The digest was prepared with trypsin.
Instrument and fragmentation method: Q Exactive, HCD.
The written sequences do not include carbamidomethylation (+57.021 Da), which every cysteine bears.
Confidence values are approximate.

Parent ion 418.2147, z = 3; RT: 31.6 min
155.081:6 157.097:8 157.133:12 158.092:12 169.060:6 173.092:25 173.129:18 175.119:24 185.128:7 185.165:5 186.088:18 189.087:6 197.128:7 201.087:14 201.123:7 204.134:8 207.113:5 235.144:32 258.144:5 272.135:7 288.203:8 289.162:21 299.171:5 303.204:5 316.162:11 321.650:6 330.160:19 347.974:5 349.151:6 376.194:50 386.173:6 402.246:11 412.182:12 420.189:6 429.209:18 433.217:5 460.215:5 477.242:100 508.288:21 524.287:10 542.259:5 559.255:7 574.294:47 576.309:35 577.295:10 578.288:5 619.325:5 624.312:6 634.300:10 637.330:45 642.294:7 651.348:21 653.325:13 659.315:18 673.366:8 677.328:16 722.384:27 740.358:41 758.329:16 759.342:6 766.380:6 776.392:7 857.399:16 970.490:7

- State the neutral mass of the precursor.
  M = (m/z − 1.00728) × 3 = 1251.622 Da.

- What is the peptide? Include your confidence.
  KEGNFTVTSGGR (firm, 99%)

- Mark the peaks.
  {"y5": 477.242, "y4": 376.194, "y6": 576.309, "y1": 175.119, "y3": 289.162, "b6-18(2+)": 330.160, "b4": 429.209, "b6-18": 659.315, "b6": 677.328, "b4-17": 412.182, "y1-17": 158.092, "b5-17": 559.255, "b7": 776.392, "y3-17": 272.135, "internal GNFT": 420.189, "b2": 258.144, "y5-17": 460.215}
Probably co-isolated: VGQIVSEHEEK/3 at m/z 418.88, with b2 157.097, y4 542.259, y6 758.329, y7 857.399, y8 970.490